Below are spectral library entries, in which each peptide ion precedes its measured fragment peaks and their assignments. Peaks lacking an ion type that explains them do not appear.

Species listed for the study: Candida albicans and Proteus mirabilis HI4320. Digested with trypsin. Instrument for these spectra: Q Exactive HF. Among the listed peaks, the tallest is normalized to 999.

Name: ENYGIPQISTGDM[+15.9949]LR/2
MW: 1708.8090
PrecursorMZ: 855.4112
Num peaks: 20
136.076 575 Y immonium
175.120 68 y1
226.083 145 b2-H2O
244.093 232 b2
335.134 50 internal NYG
371.240 160 y3-CH4SO
389.145 238 b3-H2O
407.158 54 b3
435.240 78 y3
446.168 164 b4-H2O
447.152 103 b4-NH3
464.178 147 b4
532.254 50 y4-H2O
577.259 57 b5
731.369 116 y7-CH4SO
795.360 156 y7
844.451 81 y8-CH4SO
908.448 79 y8
1069.563 999 y10-CH4SO
1133.556 379 y10
Reliability: near certain

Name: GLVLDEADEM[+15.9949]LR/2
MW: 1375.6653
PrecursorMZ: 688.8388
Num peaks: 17
143.118 537 a2
157.108 152 y1-H2O
158.092 157 y1-NH3
171.113 630 b2
175.119 999 y1
270.181 445 b3
271.179 213 y2-NH3
371.237 145 y3-CH4SO
500.282 200 y4-CH4SO
564.275 114 y4
615.313 182 y5-CH4SO
679.310 150 y5
686.345 211 y6-CH4SO
750.339 167 y6
815.390 282 y7-CH4SO
994.405 224 y8
1043.493 326 y9-CH4SO
Reliability: near certain

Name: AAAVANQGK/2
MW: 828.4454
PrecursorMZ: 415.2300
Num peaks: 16
129.102 999 y1-H2O
130.086 722 y1-NH3
143.081 753 b2
147.113 593 y1
204.135 171 y2
214.118 300 b3
242.150 43 internal AAV
314.144 58 internal ANQ
314.183 117 y3-H2O
315.166 272 y3-NH3
332.192 137 y3
446.236 206 y4
500.244 121 y5-NH3
517.273 667 y5
616.342 184 y6
687.378 200 y7
Reliability: near certain